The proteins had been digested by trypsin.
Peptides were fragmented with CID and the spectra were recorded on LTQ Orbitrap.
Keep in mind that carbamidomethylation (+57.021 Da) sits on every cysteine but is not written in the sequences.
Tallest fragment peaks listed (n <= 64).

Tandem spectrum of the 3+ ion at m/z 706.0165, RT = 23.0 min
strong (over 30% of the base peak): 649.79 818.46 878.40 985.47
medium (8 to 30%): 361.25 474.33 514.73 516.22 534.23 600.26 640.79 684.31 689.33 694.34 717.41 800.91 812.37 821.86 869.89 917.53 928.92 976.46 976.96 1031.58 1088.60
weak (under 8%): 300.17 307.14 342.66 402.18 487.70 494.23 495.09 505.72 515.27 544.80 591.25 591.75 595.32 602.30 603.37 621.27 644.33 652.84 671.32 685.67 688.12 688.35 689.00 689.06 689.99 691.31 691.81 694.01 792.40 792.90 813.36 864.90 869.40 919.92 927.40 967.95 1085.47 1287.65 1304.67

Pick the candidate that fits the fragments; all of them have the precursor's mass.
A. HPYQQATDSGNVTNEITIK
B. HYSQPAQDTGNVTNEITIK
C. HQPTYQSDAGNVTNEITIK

Answer: B, HYSQPAQDTGNVTNEITIK. For the b and y ions, the match counts are 17 for A, 27 for B and 17 for C.

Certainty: 0.99
Assignments: b5++ at 307.14, b6++ at 342.66, y3+ at 361.25, y4+ at 474.33, b9-H2O++ at 505.72, b9++ at 514.73, b4+ at 516.22, b10-H2O++ at 534.23, y10++ at 544.80, b11-H2O++ at 591.25, b11-H2O++ isotope at 591.75, y11++ at 595.32, b11++ at 600.26, y5+ at 603.37, b12-H2O++ at 640.79, y12-NH3++ at 644.33, b12++ at 649.79, y12++ at 652.84, b6+ at 684.31, b13-H2O++ at 691.31, b13-NH3++ at 691.81, y6+ at 717.41, y15-NH3++ at 792.40, y15-NH3++ isotope at 792.90, y15++ at 800.91, b7+ at 812.37, y7+ at 818.46, b15++ at 821.86, b16-H2O++ at 869.40, b16-NH3++ at 869.89, b16++ at 878.40, y8+ at 917.53, b17-H2O++ at 919.92, b8+ at 927.40, b17++ at 928.92, b18-H2O++ at 976.46, b18-NH3++ at 976.96, b18++ at 985.47, y9+ at 1031.58, b10+ at 1085.47, y10+ at 1088.60, y12-NH3+ at 1287.65, y12+ at 1304.67